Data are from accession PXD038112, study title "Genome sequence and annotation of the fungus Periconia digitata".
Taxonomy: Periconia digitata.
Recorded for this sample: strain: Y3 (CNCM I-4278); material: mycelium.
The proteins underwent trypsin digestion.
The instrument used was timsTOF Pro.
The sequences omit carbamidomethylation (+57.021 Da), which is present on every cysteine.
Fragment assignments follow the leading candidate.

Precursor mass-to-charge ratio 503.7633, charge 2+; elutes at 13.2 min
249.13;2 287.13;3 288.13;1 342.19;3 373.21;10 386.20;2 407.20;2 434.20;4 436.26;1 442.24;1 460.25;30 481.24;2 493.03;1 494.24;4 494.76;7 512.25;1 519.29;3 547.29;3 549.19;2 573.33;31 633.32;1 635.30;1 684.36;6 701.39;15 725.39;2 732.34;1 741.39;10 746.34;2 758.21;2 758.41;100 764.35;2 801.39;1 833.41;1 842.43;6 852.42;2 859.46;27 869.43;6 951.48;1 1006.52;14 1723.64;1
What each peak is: 373.21 -> y3 +PTR, 460.25 -> y4 +S, 573.33 -> y5 +L, 701.39 -> y6 +Q, 758.41 -> y7 +G, 859.46 -> y8 +T, 434.20 -> b4, 547.29 -> b5 +L, 442.24 -> y4-H2O, 684.36 -> y6-NH3, 342.19 -> y6-H2O 2+, 741.39 -> y7-NH3, 842.43 -> y8-NH3, 288.13 -> b3-H2O, 519.29 -> a5, 494.76 -> precursor-H2O 2+, 1006.52 -> precursor, 287.13 -> int TGQ, 386.20 -> int GQLS
Possible sequences:
* FTGQLSPTR (prob. 99%)
Mods: none
Mass error: -12.2 ppm
Matched intensity: 88%
Bonds covered: 6 of 8
From protein: ABC transporter domain-containing protein (PDIGIT_LOCUS7084, A0A9W4UFN9)
Position in protein: 446-454
Organism: Periconia digitata
Specificity: one end was not made by the enzyme